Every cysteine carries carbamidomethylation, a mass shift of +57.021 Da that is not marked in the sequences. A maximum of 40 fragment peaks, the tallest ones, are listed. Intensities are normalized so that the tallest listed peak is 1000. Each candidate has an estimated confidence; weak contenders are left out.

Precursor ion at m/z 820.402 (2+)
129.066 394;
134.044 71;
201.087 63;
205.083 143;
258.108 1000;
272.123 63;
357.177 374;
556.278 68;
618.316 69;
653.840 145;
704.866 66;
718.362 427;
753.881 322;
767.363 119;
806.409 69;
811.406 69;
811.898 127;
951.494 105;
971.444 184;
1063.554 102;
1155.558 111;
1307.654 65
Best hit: GAEVQALHKETAAEAD - confident
Modifications: none; Formula: C68H110N20O27; Theoretical neutral mass: 1638.7849 Da; Explained intensity: 91%; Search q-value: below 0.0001; Protein: Small-conductance mechanosensitive channel (PP_0197, Q88RD5); Stretches of unproven order: G1-A2, K9-E10, T11-A12
Assignments: b2 = 129.07; y1 = 134.04; internal AE = 201.09; y2 = 205.08; b3 = 258.11; internal AAE = 272.12; b4 = 357.18; b6 = 556.28; b12++ = 618.32; b13++ = 653.84; b14++ = 718.36; b15++ = 753.88; b8 = 806.41; p-H2O++ = 811.41; p-NH3++ = 811.90; y9 = 971.44; b10 = 1063.55; y11 = 1155.56

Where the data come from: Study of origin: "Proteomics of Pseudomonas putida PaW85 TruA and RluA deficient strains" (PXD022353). Sample from Pseudomonas putida KT2440. Sample conditions: strain: PaW85 (KT2440 isogenic); material: whole cells; genotype: wild type; medium: M9 glucose + casamino acids; time: mid-log phase. Proteolysis: trypsin. The spectra were recorded on LTQ Orbitrap XL.